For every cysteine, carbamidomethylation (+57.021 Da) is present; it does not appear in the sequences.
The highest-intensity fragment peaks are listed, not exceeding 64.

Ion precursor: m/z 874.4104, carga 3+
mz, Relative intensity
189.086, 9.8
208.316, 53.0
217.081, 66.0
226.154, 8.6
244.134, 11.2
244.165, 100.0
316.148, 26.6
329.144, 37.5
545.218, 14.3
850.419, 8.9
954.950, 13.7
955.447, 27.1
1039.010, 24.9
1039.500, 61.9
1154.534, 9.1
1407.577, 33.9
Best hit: TDVNDPAPNPHATAEEVQAAYADPK
Estimated confidence: 60%
Lower-ranked matches: another sequence or form - 40%
Peaks accounted for: {"y2": 244.165, "b2": 217.081, "DVN internal": 329.144, "y18++ isotope": 955.447, "b3": 316.148, "b5": 545.218, "y18++": 954.950, "a2": 189.086, "y2-H2O": 226.154}

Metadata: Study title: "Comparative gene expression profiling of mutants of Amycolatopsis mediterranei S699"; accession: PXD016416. Derived from Amycolatopsis mediterranei S699. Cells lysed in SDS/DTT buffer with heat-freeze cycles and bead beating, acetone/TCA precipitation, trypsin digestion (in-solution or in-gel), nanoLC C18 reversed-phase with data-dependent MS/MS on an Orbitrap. Sample conditions: material: cells. Proteins were subjected to digestion with trypsin. The experiment used Q Exactive as its mass spectrometer.